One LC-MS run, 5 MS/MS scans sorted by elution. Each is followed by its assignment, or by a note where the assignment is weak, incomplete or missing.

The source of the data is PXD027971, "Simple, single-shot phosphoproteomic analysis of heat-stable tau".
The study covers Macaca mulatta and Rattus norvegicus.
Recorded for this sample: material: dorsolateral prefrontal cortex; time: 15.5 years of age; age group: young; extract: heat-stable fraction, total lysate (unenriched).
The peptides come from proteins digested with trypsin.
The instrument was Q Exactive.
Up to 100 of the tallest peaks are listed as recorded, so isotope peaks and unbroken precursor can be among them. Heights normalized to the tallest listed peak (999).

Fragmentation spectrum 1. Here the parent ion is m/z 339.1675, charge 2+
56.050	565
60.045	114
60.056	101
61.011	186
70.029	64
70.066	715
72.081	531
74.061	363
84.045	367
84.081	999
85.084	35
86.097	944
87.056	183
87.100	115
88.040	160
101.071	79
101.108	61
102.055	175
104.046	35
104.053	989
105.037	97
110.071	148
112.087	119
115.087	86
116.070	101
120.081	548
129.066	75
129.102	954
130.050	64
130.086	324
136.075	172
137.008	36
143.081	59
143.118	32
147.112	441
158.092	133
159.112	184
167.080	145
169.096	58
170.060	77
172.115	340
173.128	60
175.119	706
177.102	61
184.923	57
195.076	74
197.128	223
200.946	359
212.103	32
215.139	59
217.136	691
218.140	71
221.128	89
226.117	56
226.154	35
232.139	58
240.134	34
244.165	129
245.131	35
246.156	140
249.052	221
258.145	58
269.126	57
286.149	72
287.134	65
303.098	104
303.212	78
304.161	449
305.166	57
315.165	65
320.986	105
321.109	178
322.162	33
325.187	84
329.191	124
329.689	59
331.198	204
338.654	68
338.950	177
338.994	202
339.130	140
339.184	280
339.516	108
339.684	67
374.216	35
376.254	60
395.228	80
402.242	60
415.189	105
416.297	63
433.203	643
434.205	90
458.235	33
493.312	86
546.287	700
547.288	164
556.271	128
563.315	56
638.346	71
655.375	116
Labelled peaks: y1 +K = 147.112, y2 +P = 244.165, y3 +S = 331.198, y4 +A = 402.242, y1-H2O = 129.102, y1-NH3 = 130.086, y2-H2O = 226.154, y5-H2O++ = 221.128, y6-NH3++ = 287.134, a1 = 60.045, Imm-P = 70.066, Imm-K-NH3 = 84.081, Imm-K = 101.108, Imm-M = 104.053, Imm-K-NH3 isotope = 85.084
Putative IDs: {"SMGASPK": 0.65}
Measured neutral mass: 676.320 Da

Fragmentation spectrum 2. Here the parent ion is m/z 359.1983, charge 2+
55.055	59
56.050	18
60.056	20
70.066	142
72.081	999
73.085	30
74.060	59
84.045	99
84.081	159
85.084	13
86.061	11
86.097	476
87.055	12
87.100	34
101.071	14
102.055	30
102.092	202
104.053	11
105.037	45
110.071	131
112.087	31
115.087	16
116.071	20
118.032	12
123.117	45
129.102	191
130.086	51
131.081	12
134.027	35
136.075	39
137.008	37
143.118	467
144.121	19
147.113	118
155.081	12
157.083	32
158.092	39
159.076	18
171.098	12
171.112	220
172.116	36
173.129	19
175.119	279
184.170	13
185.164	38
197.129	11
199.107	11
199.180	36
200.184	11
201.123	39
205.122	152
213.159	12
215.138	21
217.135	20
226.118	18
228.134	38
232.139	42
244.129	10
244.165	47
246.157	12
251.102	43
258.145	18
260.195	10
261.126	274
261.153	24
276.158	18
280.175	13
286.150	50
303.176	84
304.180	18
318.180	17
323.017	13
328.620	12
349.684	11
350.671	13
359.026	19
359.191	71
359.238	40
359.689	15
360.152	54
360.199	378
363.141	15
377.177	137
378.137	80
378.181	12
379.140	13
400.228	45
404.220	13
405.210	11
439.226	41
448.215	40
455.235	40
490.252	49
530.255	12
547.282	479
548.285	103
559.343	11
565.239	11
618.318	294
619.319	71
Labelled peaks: y1 +R = 175.119, y3 +SD = 377.177, y5 +GI = 547.282, y6 +A = 618.318, b2 +VA = 171.112, b3 +G = 228.134, y1-NH3 = 158.092, y5-NH3 = 530.255, a2 = 143.118, internal IS-CO = 173.129, internal IS = 201.123, internal GIS = 258.145, Imm-V = 72.081, Imm-L/I = 86.097, Imm-R-NH3 = 112.087, Imm-V isotope = 73.085, Imm-L/I isotope = 87.100, a2 isotope = 144.121, b2 isotope = 172.116, y3 isotope = 378.181, y5 isotope = 548.285, y6 isotope = 619.319
Putative IDs: {"VAGISDR": 0.45}
Measured neutral mass: 716.382 Da

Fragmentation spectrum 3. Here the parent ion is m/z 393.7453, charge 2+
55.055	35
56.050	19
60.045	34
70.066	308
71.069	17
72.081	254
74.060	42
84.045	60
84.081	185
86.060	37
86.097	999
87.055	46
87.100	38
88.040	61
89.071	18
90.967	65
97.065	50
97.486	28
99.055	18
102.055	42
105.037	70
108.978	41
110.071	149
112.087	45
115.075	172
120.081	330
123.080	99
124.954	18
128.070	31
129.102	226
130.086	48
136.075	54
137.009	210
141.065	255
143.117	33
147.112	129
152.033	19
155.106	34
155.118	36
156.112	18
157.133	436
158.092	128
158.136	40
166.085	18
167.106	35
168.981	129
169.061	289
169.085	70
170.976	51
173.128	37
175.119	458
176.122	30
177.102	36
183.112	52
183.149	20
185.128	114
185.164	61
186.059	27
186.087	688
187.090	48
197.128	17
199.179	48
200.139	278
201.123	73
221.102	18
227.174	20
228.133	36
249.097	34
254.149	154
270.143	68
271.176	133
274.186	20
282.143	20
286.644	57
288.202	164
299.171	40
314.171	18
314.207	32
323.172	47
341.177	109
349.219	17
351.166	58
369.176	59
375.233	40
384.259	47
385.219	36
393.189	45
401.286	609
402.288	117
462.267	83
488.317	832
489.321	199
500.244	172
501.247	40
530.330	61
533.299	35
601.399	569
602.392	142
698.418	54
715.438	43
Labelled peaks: y1 +R = 175.119, y2 +L = 288.202, y3 +L = 401.286, y4 +S = 488.317, y5 +L = 601.399, y6 +N = 715.438, b2 +AN = 186.087, b3 +L = 299.171, y3-NH3 = 384.259, y6-NH3 = 698.418, y6-H2O++ = 349.219, b2-NH3 = 169.061, b3-NH3 = 282.143, b4-NH3 = 369.176, a2 = 158.092, a3 = 271.176, internal LS-CO = 173.128, internal LS-H2O = 183.112, internal LL-CO = 199.179, internal NL-CO = 200.139, internal LS = 201.123, internal LL = 227.174, internal NL = 228.133, internal LSL = 314.207, Imm-S = 60.045, Imm-L/I = 86.097, Imm-N = 87.055, Imm-R-NH3 = 112.087, Imm-L/I isotope = 87.100, y1 isotope = 176.122, b2 isotope = 187.090, y3 isotope = 402.288, y4 isotope = 489.321
Putative IDs: {"ANLSLLR": 0.95}
Measured neutral mass: 785.476 Da

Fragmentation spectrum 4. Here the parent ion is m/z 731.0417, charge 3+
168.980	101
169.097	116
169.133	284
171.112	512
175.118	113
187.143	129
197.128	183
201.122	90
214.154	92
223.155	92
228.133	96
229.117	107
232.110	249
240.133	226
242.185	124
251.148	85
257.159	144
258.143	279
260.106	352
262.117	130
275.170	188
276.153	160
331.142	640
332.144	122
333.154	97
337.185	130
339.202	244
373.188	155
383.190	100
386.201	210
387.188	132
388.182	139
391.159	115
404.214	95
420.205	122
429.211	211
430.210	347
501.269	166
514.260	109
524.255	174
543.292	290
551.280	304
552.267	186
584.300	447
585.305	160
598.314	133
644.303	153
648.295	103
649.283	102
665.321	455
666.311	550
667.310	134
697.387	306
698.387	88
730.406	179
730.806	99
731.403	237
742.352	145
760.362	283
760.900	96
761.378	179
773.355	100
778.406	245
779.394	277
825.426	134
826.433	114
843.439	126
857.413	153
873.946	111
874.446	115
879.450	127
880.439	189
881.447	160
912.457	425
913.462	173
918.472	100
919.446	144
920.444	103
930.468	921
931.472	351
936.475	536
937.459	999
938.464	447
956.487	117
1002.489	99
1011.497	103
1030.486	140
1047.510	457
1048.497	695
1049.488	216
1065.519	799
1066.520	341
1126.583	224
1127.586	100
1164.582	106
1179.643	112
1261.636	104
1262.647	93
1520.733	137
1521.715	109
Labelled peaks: nothing assigned
Putative IDs: no confident match
Measured neutral mass: 2190.103 Da

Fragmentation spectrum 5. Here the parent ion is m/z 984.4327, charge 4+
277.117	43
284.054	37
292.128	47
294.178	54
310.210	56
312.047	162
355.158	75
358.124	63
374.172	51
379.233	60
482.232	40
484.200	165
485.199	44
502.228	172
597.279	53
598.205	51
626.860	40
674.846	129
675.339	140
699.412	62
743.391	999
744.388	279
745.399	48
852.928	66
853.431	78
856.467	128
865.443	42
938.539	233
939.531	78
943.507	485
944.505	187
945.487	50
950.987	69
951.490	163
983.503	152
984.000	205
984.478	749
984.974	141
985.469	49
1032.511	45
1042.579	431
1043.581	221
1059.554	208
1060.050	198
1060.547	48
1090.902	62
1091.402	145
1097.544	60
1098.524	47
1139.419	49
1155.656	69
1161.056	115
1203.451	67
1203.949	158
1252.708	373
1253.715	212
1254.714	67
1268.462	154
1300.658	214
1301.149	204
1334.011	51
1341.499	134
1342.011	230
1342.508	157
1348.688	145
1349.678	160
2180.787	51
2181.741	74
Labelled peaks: nothing assigned
Putative IDs: no peptide assigned
Measured neutral mass: 3933.702 Da